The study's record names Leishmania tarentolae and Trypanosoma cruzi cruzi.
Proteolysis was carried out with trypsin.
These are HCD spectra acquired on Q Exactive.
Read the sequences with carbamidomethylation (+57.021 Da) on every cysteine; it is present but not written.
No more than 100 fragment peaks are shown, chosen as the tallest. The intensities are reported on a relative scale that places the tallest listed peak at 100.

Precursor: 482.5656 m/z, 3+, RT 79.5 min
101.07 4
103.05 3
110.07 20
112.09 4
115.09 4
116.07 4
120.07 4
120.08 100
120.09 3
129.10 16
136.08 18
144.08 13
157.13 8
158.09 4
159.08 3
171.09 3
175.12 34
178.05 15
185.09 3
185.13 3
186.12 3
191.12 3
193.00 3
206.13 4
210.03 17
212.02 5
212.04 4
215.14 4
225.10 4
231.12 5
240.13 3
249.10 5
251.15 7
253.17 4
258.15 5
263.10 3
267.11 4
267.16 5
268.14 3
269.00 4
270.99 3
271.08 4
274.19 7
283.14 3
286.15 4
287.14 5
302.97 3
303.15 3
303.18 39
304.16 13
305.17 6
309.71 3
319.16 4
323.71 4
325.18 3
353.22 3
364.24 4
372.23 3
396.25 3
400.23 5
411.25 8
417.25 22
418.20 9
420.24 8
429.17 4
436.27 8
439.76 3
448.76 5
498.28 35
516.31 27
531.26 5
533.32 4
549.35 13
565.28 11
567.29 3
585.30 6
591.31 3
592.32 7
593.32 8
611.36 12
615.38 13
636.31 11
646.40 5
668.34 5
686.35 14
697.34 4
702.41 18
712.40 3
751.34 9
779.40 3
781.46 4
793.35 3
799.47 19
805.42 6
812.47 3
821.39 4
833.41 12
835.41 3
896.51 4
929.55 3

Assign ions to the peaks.
120.08 -> b2-H2O^2; 303.18 -> y2; 175.12 -> y1; 136.08 -> imm(Y); 636.31 -> y5; 565.28 -> y4; 418.20 -> y3; 751.34 -> y6; 531.26 -> b4-NH3; 101.07 -> a1; 286.15 -> y2-NH3; 158.09 -> y1-NH3; 112.09 -> imm(R-NH3); 283.14 -> y4^2; 240.13 -> b2-NH3; 793.35 -> b6-NH3

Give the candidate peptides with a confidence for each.
QKQYFDAFDQR (confident)
Further peaks fit a co-eluting peptide: GKHLLPPSVVLER [z=3] - 186.12 -> b2; 417.25 -> y3; 436.27 -> b4; 516.31 -> y4; 549.35 -> b5; 615.38 -> y5; 646.40 -> b6; 702.41 -> y6; 799.47 -> y7